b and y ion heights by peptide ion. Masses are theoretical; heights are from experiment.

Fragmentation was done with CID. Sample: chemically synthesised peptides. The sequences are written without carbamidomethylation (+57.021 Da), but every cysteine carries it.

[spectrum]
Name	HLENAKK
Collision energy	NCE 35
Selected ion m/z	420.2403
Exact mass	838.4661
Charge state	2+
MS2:
[147.113, 52] y1+
[230.648, 3] y4++
[247.622, 2] b4++
[251.150, 82] b2+
[275.208, 14] y2+
[346.245, 7] y3+
[347.188, 12] b6++
[351.711, 5] y6++
[460.288, 15] y4+
[565.273, 51] b5+
[589.330, 100] y5+
[693.368, 99] b6+
[702.414, 37] y6+

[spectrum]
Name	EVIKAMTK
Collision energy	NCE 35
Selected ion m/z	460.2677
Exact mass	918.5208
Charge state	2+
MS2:
[147.113, 42] y1+
[229.118, 31] b2+
[248.160, 23] y2+
[289.670, 14] y5++
[342.202, 15] b3+
[346.212, 52] y6++
[379.201, 14] y3+
[387.215, 39] b7++
[395.746, 47] y7++
[470.297, 11] b4+
[578.333, 66] y5+
[672.375, 15] b6+
[691.417, 96] y6+
[773.423, 100] b7+
[790.486, 26] y7+

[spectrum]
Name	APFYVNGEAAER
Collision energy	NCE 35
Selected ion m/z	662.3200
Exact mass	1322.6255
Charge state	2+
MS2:
[304.162, 3] y2+
[316.166, 11] b3+
[375.199, 6] y3+
[423.209, 1] y8++
[446.236, 16] y4+
[479.229, 20] b4+
[504.741, 2] y9++
[575.278, 7] y5+
[578.275, 41] y10++
[578.297, 41] b5+
[626.801, 61] y11++
[632.300, 34] y6+
[692.340, 9] b6+
[746.343, 100] y7+
[749.362, 1] b7+
[845.411, 81] y8+
[878.404, 5] b8+
[949.441, 3] b9+
[1008.474, 50] y9+
[1020.479, 2] b10+
[1149.521, 4] b11+
[1155.543, 27] y10+
[1252.596, 1] y11+

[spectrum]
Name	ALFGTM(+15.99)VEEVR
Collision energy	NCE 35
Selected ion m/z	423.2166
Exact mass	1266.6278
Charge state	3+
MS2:
[175.119, 39] y1+
[185.128, 100] b2+
[202.119, 3] y3++
[266.640, 12] y4++
[274.187, 22] y2+
[316.174, 14] y5++
[332.197, 16] b3+
[389.218, 27] b4+
[403.230, 71] y3+
[440.216, 1] y7++
[468.726, 3] y8++
[490.266, 9] b5+
[532.273, 41] y4+
[542.261, 56] y9++
[598.803, 3] y10++
[631.341, 13] y5+
[637.301, 2] b6+
[736.370, 1] b7+
[778.376, 1] y6+
[865.412, 1] b8+
[879.424, 1] y7+
[994.455, 1] b9+

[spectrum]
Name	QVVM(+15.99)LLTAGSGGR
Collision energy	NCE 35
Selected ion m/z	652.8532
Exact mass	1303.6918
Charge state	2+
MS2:
[228.134, 5] b2+
[232.140, 2] y2+
[289.162, 25] y3+
[303.154, 1] y7++
[327.203, 6] b3+
[376.194, 20] y4+
[416.238, 1] y9++
[433.215, 78] y5+
[474.238, 6] b4+
[504.252, 49] y6+
[539.290, 26] y11++
[587.322, 18] b5+
[605.300, 100] y7+
[700.406, 23] b6+
[718.384, 49] y8+
[801.454, 10] b7+
[831.468, 30] y9+
[872.491, 18] b8+
[929.512, 7] b9+
[978.504, 27] y10+
[1016.544, 8] b10+
[1073.566, 1] b11+
[1077.572, 38] y11+
[1130.587, 3] b12+
[1176.641, 1] y12+

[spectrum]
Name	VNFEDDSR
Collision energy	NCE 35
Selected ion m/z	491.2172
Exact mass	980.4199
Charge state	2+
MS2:
[175.119, 1] y1+
[214.119, 35] b2+
[262.151, 36] y2+
[311.127, 1] y5++
[361.187, 13] b3+
[377.178, 11] y3+
[384.662, 10] y6++
[441.683, 9] y7++
[492.205, 1] y4+
[605.257, 3] b5+
[621.247, 35] y5+
[720.284, 10] b6+
[768.316, 100] y6+
[807.316, 1] b7+
[882.359, 10] y7+

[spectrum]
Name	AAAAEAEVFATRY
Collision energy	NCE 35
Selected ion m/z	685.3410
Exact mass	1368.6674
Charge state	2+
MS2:
[214.119, 1] b3+
[285.156, 2] b4+
[338.182, 12] y2+
[378.706, 1] y6++
[414.198, 7] b5+
[439.230, 15] y3+
[485.235, 8] b6+
[510.267, 17] y4+
[543.267, 1] y9++
[578.785, 1] y10++
[594.804, 100] b12++
[614.278, 10] b7+
[614.304, 10] y11++
[649.822, 1] y12++
[657.336, 26] y5+
[713.346, 26] b8+
[756.404, 10] y6+
[860.415, 26] b9+
[885.446, 9] y7+
[931.452, 32] b10+
[956.484, 8] y8+
[1032.500, 16] b11+
[1085.526, 4] y9+
[1156.563, 2] y10+
[1188.601, 11] b12+
[1227.600, 1] y11+
[1298.638, 1] y12+

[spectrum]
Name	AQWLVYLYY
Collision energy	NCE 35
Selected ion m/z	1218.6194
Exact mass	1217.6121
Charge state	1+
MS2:
[386.182, 1] b3+
[458.229, 1] y3+
[499.266, 3] b4+
[598.335, 8] b5+
[621.292, 1] y4+
[720.360, 2] y5+
[761.398, 20] b6+
[833.444, 2] y6+
[874.482, 57] b7+
[1019.524, 9] y7+
[1037.546, 100] b8+

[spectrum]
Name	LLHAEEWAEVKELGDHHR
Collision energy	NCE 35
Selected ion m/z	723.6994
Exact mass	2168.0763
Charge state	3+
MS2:
[218.139, 1] b4++
[225.122, 1] y3++
[227.175, 3] b2+
[282.635, 1] y4++
[311.146, 1] y5++
[312.178, 3] y2+
[347.182, 1] b6++
[364.234, 17] b3+
[367.688, 1] y6++
[432.210, 3] y7++
[435.271, 7] b4+
[440.222, 1] b7++
[449.237, 25] y3+
[496.257, 7] y8++
[540.261, 12] b9++
[545.791, 13] y9++
[564.264, 11] y4+
[564.314, 11] b5+
[589.796, 9] b10++
[610.313, 10] y10++
[621.285, 14] y5+
[645.831, 12] y11++
[653.843, 8] b11++
[693.357, 37] b6+
[718.364, 3] b12++
[734.369, 8] y6+
[738.871, 11] y12++
[774.906, 13] b13++
[803.392, 26] y13++
[803.417, 26] b14++
[860.931, 20] b15++
[863.412, 19] y7+
[867.913, 27] y14++
[879.436, 11] b7+
[903.432, 100] y15++
[929.460, 8] b16++
[950.473, 7] b8+
[971.961, 64] y16++
[991.507, 10] y8+
[997.990, 11] b17++
[1028.503, 5] y17++
[1079.516, 10] b9+
[1090.575, 5] y9+
[1178.584, 11] b10+
[1219.618, 2] y10+
[1290.655, 1] y11+
[1306.679, 1] b11+
[1435.722, 1] b12+
[1476.734, 1] y12+
[1605.777, 1] y13+
[1605.827, 1] b14+
[1720.854, 1] b15+

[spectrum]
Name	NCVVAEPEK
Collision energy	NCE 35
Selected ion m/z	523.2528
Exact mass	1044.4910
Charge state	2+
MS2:
[147.113, 1] y1+
[251.629, 1] y4++
[275.081, 59] b2+
[276.155, 5] y2+
[287.148, 1] y5++
[336.682, 1] y6++
[373.208, 22] y3+
[374.149, 53] b3+
[386.216, 1] y7++
[466.231, 9] y8++
[473.218, 23] b4+
[502.251, 22] y4+
[544.255, 9] b5+
[573.288, 49] y5+
[672.356, 99] y6+
[673.297, 38] b6+
[770.350, 1] b7+
[771.425, 100] y7+
[899.393, 2] b8+
[931.455, 1] y8+

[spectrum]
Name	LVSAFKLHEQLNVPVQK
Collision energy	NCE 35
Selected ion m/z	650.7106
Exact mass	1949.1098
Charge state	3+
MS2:
[213.160, 3] b2+
[236.150, 1] y4++
[275.171, 1] y2+
[285.684, 1] y5++
[300.192, 1] b3+
[371.229, 1] b4+
[374.240, 1] y3+
[380.242, 1] b7++
[399.248, 1] y7++
[448.771, 1] b8++
[463.277, 1] y8++
[471.293, 12] y4+
[513.293, 3] b9++
[518.297, 1] b5+
[527.798, 2] y9++
[570.361, 2] y5+
[577.322, 3] b10++
[596.328, 2] y10++
[646.392, 1] b6+
[652.870, 1] y11++
[684.404, 6] y6+
[690.885, 2] b12++
[716.917, 3] y12++
[740.420, 6] b13++
[759.476, 1] b7+
[788.946, 1] b14++
[790.451, 11] y13++
[797.488, 5] y7+
[825.970, 4] y14++
[838.480, 3] b15++
[869.486, 100] y15++
[896.535, 3] b8+
[919.020, 4] y16++
[925.547, 3] y8+
[1025.578, 1] b9+
[1054.589, 2] y9+
[1153.636, 1] b10+
[1191.648, 1] y10+
[1266.720, 1] b11+
[1304.732, 1] y11+
[1479.832, 1] b13+